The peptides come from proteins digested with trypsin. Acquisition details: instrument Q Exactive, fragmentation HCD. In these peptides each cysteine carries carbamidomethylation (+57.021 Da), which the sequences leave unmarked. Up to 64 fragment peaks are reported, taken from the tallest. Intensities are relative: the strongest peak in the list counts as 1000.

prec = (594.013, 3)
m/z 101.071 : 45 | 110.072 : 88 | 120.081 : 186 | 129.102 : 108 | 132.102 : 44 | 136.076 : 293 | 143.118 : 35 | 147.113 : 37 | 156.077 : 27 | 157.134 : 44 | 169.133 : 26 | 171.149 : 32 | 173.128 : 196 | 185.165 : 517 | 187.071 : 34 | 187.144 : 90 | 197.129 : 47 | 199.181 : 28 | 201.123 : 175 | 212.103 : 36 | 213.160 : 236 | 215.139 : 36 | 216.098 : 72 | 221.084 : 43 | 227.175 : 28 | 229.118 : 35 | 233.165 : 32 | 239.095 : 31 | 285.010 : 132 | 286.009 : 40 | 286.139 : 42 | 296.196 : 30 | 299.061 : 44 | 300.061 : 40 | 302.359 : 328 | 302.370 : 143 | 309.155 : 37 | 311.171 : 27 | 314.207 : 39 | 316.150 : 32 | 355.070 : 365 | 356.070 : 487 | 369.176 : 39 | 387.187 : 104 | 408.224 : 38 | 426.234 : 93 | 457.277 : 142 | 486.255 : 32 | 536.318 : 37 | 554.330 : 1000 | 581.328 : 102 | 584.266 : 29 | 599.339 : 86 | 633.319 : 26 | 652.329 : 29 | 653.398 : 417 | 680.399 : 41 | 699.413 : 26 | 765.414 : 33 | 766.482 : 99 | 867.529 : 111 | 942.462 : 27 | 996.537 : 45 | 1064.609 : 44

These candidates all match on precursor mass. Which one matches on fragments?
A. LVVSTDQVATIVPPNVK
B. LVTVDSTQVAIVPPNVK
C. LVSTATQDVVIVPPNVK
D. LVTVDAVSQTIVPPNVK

The peptide is LVTVDAVSQTIVPPNVK (D). b and y ion matches: 7 for A, 7 for B, 6 for C and 9 for D.

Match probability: 99%
Assigned peaks:
y1	147.113
y4	457.277
y5	554.330
y6	653.398
y7	766.482
y8	867.529
b2	213.160
b3	314.207
b6	599.339
y1-H2O	129.102
y10-H2O	1064.609
b3-H2O	296.196
b6-H2O	581.328
b7-H2O	680.399
b10-H2O	996.537
a2	185.165
VP-CO internal	169.133
VT-CO internal	173.128
DA internal	187.071
TI-CO internal	187.144
VP internal	197.129
VT internal	201.123
PN internal	212.103
TI internal	215.139
SQ internal	216.098
VDA internal	286.139
PPN internal	309.155
PNV internal	311.171
TVD internal	316.150
TVDA internal	387.187
VPPN internal	408.224
imm. Q	101.071